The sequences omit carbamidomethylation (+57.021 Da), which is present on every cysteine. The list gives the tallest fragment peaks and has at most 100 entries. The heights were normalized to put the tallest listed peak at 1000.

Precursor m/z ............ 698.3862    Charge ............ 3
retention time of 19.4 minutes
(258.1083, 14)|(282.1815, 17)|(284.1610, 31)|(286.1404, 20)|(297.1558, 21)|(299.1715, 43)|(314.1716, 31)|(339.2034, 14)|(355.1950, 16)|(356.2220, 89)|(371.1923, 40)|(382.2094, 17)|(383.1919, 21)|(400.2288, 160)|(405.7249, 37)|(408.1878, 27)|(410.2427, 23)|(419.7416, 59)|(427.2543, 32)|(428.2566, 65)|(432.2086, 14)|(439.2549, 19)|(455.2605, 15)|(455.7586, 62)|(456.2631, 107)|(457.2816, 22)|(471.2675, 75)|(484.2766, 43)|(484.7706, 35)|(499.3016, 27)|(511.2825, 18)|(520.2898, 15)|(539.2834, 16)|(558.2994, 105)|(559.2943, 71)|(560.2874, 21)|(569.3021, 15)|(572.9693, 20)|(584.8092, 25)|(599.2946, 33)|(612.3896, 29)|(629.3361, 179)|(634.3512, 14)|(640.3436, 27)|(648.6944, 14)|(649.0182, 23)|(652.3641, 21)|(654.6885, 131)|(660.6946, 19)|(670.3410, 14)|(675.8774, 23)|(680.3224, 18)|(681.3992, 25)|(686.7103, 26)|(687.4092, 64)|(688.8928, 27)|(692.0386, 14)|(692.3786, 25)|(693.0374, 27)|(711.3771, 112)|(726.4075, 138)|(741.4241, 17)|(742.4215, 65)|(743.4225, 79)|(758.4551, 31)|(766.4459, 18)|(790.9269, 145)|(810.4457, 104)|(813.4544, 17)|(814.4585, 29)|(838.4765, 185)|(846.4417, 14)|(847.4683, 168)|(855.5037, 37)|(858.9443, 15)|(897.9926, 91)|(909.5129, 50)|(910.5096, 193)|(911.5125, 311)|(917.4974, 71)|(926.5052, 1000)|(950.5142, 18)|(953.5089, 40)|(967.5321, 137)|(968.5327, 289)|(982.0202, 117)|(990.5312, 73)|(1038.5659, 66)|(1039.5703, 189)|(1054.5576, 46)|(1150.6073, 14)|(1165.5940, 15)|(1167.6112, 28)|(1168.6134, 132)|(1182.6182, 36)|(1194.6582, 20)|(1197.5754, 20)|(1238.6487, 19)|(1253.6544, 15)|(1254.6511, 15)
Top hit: IQGTLETRPNAGPAGAATVLR 98%
Mods: none | Mass error: -1.0 ppm | Matched intensity: 38% | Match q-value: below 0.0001 | Precursor neutral mass: 2092.137 Da | Order taken from the database: P9-G12, G15-R21
Fragment annotation:
926.5052  y19^2
838.4765  y9-17
847.4683  y17^2
790.9269  y16^2
726.4075  y15^2
982.0202  y20-17^2
897.9926  y18^2
990.5312  y20^2
917.4974  y19-18^2
428.2566  y9^2
687.4092  y7
419.7416  y9-17^2
299.1715  b3
855.5037  y9
758.4551  y8
692.3786  prec-18^3
675.8774  y14^2
383.1919  b4-17
297.1558  int. AGPA
1194.6582  y13
1238.6487  b12
660.6946  y20^3
741.4241  y8-17
382.2094  b4-18

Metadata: Derived from Myxococcus xanthus. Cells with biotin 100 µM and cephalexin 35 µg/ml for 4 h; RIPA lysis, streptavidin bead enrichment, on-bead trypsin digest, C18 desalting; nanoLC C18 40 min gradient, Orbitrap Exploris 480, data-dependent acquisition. Recorded for this sample: material: cells; treatment: biotin 100 µM and cephalexin 35 µg/ml; time: 4 h; medium: 1% CTT liquid medium; extract: streptavidin enrichment of biotinylated proteins, on-bead tryptic digest. Digestion was done with trypsin. Instrument: Orbitrap Exploris 480 (fragmentation by HCD).